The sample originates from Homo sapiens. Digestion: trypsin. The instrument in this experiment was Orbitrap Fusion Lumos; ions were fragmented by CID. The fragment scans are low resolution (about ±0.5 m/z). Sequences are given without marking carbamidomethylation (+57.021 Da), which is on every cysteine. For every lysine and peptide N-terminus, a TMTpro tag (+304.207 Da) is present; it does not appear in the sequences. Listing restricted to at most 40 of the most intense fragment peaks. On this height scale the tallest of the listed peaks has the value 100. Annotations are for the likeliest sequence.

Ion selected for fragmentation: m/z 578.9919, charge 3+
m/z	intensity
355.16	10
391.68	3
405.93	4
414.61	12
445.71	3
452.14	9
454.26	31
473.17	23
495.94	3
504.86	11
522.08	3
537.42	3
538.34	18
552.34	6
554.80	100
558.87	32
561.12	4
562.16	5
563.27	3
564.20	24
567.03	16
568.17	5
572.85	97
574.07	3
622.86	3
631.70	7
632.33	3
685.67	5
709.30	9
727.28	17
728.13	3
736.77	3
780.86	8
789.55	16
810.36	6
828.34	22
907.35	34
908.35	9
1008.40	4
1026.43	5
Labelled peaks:
- y4+, 473.17
- y6++, 355.16
- y8++, 454.26
- b1+, 452.14
- b3+, 727.28
- b4+, 828.34
- b4++, 414.61
- b6+, 1026.43
- b8++, 631.70
- b11++, 780.86
- b2-H2O+, 562.16
- b8-H2O++, 622.86
- a2+, 552.34
- y9++ or b6-H2O++, 504.86
- y6+ or b3-H2O+, 709.30
- y8+ or b5-H2O+, 907.35
- precursor-H2O+++, 572.85
- b3+ isotope, 728.13
Shortlist: {"FQFTPTHVGLQR": "99%"}
Mods: only the fixed ones | Error: +0.1 ppm | Share of listed intensity explained: 54% | Cleavages seen: 6 of 11 | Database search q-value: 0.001 | Protein match: Protein 4.2 (EPB42, P16452) | Position in protein: 652-663 | Taxon: Homo sapiens | Measured neutral mass: 1733.954 Da | Residues the ladder does not order: Q2-F3, P5-T6, H7-V8, G9-Q11